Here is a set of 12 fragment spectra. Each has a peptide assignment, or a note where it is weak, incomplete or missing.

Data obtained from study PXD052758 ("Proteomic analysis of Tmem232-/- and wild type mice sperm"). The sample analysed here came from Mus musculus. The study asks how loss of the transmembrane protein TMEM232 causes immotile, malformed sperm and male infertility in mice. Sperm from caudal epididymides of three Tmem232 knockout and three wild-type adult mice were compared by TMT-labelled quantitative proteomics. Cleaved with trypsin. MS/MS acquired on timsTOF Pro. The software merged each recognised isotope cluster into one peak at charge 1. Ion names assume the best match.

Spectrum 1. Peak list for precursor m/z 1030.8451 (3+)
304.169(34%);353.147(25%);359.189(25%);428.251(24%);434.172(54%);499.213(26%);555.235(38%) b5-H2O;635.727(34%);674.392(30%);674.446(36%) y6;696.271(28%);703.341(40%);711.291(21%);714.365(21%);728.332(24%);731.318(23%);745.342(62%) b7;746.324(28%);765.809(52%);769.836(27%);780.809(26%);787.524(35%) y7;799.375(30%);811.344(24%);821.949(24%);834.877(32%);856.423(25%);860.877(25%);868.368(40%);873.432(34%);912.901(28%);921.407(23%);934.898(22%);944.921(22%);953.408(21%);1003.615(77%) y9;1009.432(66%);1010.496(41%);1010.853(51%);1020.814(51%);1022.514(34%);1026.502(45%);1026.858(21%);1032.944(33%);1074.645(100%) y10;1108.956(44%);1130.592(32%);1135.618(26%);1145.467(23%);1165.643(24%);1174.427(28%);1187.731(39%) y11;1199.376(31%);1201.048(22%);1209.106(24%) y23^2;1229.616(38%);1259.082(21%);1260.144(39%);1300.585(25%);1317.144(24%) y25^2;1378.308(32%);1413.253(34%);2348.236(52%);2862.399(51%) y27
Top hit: LDTQDTASSLQSDSTTETIAESIVTTILK and a sodium ion in place of a proton (+21.982 Da), position not fixed by the fragments
Estimated probability: 40%

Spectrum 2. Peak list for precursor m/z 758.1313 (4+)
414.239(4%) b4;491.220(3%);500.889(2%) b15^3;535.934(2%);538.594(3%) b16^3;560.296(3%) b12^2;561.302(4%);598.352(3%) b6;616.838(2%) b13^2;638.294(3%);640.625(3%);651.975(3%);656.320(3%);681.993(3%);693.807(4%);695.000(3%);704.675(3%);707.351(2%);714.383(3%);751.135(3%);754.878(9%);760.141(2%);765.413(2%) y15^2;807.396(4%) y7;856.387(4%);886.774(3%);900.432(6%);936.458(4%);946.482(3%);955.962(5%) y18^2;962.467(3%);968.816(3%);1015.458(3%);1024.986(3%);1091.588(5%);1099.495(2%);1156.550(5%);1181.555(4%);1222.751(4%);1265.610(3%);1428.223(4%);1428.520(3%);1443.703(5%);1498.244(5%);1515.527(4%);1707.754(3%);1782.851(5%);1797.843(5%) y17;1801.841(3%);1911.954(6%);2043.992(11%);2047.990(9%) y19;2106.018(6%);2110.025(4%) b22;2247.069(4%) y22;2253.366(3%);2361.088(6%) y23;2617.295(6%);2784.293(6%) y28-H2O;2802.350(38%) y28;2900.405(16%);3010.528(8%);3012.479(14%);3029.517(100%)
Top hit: KVADALANAAGHLDDLPGALSALSDLHAHK with a calcium ion in place of two protons (+37.947 Da); the site is not settled
Estimated probability: 40%

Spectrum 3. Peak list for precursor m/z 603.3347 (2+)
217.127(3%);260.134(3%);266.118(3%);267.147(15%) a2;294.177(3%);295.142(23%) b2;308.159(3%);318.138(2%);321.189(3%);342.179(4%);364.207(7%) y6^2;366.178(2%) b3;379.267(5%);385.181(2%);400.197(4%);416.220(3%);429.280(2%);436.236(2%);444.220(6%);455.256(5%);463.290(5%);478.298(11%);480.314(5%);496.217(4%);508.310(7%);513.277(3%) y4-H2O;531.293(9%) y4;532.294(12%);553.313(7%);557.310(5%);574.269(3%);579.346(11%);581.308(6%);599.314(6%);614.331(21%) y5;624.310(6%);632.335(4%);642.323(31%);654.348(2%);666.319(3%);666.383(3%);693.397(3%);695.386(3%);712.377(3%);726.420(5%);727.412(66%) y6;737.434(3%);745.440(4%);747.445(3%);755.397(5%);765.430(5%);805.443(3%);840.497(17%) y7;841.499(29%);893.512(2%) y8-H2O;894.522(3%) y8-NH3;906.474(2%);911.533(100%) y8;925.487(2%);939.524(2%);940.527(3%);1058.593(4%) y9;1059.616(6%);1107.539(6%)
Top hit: FFALLT[-18.0106]PTWK
Estimated probability: 60%
Next best: FFALLTPT[-18.0106]WK, probability 25%
The doubt is over which residue is modified.

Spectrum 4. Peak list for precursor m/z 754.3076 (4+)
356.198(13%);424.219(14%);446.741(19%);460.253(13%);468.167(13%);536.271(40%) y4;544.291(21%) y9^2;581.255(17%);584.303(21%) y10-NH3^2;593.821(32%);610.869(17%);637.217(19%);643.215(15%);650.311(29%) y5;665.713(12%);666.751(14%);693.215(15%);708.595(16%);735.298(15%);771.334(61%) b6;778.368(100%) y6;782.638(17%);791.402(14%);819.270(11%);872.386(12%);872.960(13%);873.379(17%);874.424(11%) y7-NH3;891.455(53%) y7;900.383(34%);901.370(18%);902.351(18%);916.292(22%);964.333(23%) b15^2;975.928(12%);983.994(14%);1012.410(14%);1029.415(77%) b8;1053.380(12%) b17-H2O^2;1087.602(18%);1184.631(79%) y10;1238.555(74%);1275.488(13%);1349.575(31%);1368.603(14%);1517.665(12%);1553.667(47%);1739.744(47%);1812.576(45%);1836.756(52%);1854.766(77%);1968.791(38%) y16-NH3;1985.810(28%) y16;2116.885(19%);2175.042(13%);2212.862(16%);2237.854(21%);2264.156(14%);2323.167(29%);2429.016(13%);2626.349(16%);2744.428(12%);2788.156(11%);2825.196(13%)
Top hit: KPEDWDEEM[+15.9949]DGEWEPPVIQNPEYK and a calcium ion in place of two protons (+37.947 Da), position not fixed by the fragments
Estimated probability: 30%
Next best: KPEDWDEEMDGEW[+15.9949]EPPVIQNPEYK plus a calcium ion in place of two protons (+37.947 Da), site not determined, probability 10%
The doubt is over which residue is modified.

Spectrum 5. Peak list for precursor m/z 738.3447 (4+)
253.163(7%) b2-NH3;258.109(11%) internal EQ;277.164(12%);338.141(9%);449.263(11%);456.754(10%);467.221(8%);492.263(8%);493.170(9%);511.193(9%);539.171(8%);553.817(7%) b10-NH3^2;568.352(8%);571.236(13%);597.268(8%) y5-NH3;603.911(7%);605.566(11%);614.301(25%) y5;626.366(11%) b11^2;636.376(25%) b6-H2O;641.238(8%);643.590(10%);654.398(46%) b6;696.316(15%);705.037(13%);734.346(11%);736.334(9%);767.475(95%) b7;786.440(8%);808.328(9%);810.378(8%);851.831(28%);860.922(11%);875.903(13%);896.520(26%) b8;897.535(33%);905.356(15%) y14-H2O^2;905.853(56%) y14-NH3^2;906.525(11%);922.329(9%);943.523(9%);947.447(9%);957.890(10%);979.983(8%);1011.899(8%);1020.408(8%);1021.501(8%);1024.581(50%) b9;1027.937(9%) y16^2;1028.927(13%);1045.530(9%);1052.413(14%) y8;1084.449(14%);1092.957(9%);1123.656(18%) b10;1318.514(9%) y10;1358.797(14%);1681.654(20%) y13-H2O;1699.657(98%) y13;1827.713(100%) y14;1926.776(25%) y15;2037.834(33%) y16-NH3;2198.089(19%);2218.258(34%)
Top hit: IRPISSIEQVQSYMEHYC[+57.0215]N[+0.9840]NSTHR
Estimated probability: 90%
Theoretical neutral mass: 2949.3498 Da

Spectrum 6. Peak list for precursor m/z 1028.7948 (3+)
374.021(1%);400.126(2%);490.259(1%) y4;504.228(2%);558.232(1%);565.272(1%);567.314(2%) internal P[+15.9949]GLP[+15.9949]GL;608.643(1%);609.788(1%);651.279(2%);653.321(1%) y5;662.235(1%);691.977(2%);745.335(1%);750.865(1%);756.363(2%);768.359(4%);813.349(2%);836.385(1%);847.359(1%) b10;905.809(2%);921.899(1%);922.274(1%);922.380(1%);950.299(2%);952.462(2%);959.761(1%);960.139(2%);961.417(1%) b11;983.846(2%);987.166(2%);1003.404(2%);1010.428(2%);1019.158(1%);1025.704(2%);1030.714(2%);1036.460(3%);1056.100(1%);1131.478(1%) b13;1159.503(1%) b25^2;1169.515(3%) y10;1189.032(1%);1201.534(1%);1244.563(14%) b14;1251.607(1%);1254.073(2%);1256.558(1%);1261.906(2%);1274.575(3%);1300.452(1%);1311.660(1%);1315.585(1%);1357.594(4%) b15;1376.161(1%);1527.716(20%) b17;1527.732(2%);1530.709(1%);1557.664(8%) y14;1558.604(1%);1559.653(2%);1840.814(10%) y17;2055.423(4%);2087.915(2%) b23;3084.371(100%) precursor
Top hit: GHP[+15.9949]GSP[+15.9949]GPAGNP[+15.9949]GLP[+15.9949]GLP[+15.9949]GSMGDMVNYDDIK
Estimated probability: 25%

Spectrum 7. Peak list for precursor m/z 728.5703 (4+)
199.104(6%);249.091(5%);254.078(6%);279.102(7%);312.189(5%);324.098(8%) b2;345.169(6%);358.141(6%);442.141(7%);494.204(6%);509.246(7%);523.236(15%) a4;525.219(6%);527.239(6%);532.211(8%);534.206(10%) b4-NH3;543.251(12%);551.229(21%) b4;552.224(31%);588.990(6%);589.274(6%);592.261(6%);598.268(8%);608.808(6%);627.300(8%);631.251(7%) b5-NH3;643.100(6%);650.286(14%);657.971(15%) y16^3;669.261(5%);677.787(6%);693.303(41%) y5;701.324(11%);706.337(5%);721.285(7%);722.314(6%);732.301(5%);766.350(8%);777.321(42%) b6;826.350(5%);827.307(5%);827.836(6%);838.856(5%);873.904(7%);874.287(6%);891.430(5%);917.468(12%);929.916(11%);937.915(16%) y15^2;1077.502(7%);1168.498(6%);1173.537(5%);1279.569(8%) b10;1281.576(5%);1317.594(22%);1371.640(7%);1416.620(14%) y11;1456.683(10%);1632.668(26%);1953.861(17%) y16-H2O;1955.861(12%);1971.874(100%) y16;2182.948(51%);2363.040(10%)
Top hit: YC[+57.0215]LNPEYPELSEPTHNHHPHNYY
Estimated probability: 90%
Theoretical neutral mass: 2910.2456 Da

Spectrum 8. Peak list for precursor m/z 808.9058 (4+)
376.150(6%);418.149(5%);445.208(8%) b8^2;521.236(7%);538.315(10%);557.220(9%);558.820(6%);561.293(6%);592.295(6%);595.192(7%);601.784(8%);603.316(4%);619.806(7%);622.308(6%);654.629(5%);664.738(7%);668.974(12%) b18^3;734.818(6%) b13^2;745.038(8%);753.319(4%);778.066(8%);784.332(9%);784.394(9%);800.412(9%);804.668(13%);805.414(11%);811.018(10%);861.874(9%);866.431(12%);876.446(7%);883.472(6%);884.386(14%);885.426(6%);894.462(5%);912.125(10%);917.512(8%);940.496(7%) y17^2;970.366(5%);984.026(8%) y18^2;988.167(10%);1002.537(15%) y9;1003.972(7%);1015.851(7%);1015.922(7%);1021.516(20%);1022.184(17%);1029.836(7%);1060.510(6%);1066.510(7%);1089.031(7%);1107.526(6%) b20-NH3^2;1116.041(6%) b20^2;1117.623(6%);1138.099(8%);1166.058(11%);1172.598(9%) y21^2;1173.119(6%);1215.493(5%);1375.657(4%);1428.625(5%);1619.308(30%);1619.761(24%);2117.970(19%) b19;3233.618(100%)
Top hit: TAVIDHHN[+0.9840]YDVSDLGQHTLIVADTENLLK
Estimated probability: 75%

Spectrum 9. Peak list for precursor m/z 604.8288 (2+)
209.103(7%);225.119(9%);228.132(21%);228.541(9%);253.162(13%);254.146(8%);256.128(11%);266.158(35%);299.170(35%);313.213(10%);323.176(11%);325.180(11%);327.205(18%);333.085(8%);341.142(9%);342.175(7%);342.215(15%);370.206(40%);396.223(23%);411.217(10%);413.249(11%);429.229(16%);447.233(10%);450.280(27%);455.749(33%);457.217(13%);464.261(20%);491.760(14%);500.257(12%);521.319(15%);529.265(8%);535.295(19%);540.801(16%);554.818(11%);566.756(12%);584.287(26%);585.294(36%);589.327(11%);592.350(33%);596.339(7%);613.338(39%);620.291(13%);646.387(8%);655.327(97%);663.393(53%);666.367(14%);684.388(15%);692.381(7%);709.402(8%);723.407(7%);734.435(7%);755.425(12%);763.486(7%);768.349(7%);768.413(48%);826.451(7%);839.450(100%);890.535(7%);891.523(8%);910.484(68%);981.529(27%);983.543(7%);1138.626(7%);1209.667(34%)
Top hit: no reliable match

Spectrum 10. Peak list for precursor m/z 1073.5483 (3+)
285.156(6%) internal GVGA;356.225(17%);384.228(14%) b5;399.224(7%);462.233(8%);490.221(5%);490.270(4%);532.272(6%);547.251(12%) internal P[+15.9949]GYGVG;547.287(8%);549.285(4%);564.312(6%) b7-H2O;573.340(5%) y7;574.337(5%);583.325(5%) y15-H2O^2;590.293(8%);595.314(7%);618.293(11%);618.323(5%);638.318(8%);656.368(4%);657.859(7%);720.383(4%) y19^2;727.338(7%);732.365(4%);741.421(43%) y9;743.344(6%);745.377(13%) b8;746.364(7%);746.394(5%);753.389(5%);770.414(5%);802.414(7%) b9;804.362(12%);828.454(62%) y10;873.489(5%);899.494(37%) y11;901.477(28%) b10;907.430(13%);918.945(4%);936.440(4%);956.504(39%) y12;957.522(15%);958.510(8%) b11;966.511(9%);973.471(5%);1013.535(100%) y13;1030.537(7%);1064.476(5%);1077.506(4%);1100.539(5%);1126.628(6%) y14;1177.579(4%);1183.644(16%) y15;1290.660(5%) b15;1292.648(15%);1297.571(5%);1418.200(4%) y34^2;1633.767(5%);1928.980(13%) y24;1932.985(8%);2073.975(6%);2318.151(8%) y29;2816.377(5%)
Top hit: GGVGIPTYGVGAGGFP[+15.9949]GYGVGAGAGLGGASPAAAAAAAK
Estimated probability: 35%

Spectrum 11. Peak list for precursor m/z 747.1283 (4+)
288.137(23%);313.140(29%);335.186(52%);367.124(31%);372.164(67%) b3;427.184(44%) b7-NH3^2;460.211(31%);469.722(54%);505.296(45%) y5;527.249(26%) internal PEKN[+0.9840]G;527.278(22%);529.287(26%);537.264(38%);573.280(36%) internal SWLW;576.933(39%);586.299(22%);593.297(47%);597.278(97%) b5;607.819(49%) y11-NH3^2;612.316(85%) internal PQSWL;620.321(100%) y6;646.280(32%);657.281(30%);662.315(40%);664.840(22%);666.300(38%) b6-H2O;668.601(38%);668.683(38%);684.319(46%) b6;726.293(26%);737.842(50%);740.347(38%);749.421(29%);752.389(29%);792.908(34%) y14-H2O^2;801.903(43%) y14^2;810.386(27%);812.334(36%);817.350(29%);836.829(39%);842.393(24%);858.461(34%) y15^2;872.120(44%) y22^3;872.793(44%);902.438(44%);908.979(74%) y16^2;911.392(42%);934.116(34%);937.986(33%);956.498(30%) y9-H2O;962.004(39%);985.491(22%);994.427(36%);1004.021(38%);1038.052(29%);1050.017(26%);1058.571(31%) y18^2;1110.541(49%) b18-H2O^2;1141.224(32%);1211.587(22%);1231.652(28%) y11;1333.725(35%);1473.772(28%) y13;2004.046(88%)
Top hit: SHFPQSWLWTIEELKEPEKN[+0.9840]GISTK
Estimated probability: 90%
Theoretical neutral mass: 2984.4920 Da

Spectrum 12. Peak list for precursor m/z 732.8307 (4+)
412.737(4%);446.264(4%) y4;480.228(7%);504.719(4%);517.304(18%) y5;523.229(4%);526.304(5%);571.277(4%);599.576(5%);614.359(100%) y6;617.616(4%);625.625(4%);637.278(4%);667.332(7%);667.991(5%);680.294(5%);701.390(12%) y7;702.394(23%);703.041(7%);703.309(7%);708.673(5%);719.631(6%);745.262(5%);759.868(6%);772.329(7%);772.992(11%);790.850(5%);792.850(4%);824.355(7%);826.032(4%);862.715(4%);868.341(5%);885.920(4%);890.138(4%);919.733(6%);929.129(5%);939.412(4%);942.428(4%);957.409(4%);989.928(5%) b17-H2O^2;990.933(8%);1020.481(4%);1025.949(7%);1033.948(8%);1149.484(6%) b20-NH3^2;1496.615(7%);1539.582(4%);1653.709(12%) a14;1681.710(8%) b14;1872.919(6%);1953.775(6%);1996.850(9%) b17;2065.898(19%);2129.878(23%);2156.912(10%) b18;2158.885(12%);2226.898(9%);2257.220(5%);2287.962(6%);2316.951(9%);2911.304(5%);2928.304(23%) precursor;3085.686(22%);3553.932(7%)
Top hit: LDNLHSC[+57.0215]FC[+57.0215]ALQALIDSC[+57.0215]ASPASLAR + a calcium ion in place of two protons (+37.947 Da) (site open)
Estimated probability: 40%